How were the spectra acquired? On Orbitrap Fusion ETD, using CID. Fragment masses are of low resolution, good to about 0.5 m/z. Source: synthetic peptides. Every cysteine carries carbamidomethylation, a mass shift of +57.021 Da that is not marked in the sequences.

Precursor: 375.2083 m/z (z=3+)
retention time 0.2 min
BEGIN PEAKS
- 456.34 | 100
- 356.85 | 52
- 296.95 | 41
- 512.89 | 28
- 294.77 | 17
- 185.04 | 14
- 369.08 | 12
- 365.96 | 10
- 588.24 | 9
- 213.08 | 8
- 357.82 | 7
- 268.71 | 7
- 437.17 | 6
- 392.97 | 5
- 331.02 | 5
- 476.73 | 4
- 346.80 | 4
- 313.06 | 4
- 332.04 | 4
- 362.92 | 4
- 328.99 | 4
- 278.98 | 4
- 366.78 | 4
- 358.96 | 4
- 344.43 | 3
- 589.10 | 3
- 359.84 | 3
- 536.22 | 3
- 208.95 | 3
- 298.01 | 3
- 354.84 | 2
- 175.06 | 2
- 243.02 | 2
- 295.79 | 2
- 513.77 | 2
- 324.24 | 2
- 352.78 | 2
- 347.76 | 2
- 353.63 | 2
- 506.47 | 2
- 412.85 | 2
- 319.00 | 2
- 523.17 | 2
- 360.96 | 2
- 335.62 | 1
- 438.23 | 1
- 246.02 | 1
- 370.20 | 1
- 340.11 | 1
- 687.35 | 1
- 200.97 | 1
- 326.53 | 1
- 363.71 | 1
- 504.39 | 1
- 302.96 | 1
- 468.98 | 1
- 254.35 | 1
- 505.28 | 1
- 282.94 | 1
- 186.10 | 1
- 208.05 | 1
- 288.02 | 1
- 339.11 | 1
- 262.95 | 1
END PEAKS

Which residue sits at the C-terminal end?
K, that is, lysine.

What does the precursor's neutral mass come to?
Take the m/z, subtract 1.00728, multiply what remains by 3, and you get 1122.603 Da.

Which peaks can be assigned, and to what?
185.04 a_2, 213.08 b_2, 268.71 b_5++, 294.77 y_5++, 369.08 parent-H2O+++, 437.17 b_4, 438.23 b_4 isotope, 456.34 y_8++, 512.89 y_9++, 536.22 b_5, 588.24 y_5, 589.10 y_5 isotope

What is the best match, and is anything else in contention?
VISHVPENTK 99%

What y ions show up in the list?
y5, y8 and y9.

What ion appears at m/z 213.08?
The peak at m/z 213.08 is the ion b_2, which here means the first 2 residues (VI), charge 1+.

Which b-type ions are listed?
b2, b4 and b5.